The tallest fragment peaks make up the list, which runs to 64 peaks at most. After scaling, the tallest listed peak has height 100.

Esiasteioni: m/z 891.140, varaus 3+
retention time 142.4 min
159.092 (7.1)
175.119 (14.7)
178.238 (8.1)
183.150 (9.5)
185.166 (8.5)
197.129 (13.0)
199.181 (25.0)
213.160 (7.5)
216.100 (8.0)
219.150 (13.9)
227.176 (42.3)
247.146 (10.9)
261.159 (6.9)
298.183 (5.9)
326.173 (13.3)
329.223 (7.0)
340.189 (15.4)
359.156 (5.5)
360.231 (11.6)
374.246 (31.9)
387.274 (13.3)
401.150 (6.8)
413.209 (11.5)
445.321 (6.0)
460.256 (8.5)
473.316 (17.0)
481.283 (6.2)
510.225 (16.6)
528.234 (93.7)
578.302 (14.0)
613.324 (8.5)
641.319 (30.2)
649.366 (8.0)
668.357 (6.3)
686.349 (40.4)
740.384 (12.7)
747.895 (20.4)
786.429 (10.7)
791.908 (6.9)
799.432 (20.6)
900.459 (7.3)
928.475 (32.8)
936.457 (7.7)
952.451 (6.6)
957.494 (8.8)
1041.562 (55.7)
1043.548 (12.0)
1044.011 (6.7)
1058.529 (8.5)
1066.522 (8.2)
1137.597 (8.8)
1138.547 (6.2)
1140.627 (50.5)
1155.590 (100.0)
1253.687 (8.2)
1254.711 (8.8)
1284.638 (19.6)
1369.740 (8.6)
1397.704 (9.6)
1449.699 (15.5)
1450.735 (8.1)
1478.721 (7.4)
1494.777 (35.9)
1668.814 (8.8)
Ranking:
  IIFVLSQTTSSPIEPTGNHFDVLR: 99%
Calculated mass: 2670.4017 Da; Cleavages seen: 14 of 23; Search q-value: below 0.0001; Protein match: EGF-like domain-containing protein (CELE_R09H10.5, Q21884); Protein positions: 349-372; Protein's organism: Caenorhabditis elegans; Neutral mass: 2670.398 Da
What each peak is: 175.119 is y1, 199.181 is a2, 227.176 is b2, 340.189 is internal PIE, 360.231 is internal IFV, 374.246 is b3, 387.274 is y3, 445.321 is a4, 473.316 is b4, 578.302 is y10(2+), 649.366 is y5, 747.895 is y13(2+), 786.429 is y6, 900.459 is y7, 957.494 is y8, 1058.529 is y9, 1137.597 is y10-H2O, 1155.590 is y10, 1284.638 is y11, 1397.704 is y12, 1494.777 is y13

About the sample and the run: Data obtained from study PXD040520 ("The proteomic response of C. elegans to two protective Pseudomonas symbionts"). Organism of origin: Caenorhabditis elegans. Proteolytic enzyme: trypsin. Instrument and fragmentation method: Orbitrap Fusion Lumos, HCD.